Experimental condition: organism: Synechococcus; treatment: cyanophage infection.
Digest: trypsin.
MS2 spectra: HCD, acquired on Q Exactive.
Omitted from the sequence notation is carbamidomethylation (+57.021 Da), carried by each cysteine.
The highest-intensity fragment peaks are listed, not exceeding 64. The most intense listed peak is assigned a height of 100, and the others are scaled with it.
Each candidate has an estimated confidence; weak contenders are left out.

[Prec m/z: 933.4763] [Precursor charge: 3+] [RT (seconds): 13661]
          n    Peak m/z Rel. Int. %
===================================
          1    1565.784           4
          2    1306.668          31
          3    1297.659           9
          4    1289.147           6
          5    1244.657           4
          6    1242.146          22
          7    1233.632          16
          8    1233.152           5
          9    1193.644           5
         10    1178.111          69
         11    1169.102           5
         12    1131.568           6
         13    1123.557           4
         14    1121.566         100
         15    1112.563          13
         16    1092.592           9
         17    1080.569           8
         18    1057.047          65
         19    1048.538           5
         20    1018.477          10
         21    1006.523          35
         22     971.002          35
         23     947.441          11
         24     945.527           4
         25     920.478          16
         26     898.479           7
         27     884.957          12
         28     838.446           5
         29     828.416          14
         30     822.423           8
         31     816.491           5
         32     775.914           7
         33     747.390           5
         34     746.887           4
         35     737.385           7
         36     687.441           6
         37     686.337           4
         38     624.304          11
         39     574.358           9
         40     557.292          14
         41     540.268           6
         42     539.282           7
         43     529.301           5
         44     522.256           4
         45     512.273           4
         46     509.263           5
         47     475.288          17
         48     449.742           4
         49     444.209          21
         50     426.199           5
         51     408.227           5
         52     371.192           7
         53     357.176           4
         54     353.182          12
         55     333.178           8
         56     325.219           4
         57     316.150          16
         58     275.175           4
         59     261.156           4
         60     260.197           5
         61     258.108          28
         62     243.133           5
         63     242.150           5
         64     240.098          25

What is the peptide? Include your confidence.
SVEQLETATAIYREDFEEIVSQLK, probability 0.99

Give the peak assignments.
240.098: internal EQ-H2O
242.150: internal QL
243.133: internal LE
258.108: internal EQ
260.197: y(2)
316.150: b(3)
353.182: internal EQL-H2O
357.176: internal VEQ
371.192: internal EQL
426.199: b(4)-H2O
444.209: b(4)
475.288: y(4)
529.301: a(5)
539.282: b(5)-H2O
540.268: b(5)-NH3
557.292: b(5)
574.358: y(5)
686.337: b(6)
687.441: y(6)
746.887: y(12)++
747.390: y(12)++ iso1
816.491: y(7)
828.416: y(13)++
884.957: y(14)++
920.478: y(15)++
945.527: y(8)
971.002: y(16)++
1006.523: y(17)++
1048.538: y(18)-NH3++
1057.047: y(18)++
1092.592: y(9)
1112.563: y(19)-H2O++
1121.566: y(19)++
1169.102: y(20)-H2O++
1178.111: y(20)++
1233.632: y(21)-NH3++
1242.146: y(21)++
1297.659: y(22)-H2O++

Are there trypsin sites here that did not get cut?
Yes, 1; the enzyme did not cut after R13.

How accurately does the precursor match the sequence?
The expected m/z is 933.4747, making the error +1.8 ppm.

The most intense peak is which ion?
At m/z 1121.566: y(19)++, corresponding to the last 19 residues (ETATAIYREDFEEIVSQLK), charge 2+.

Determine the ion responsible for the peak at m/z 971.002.
The ion observed at m/z 971.002 is y(16)++. It represents the last 16 residues (TAIYREDFEEIVSQLK), charge 2+.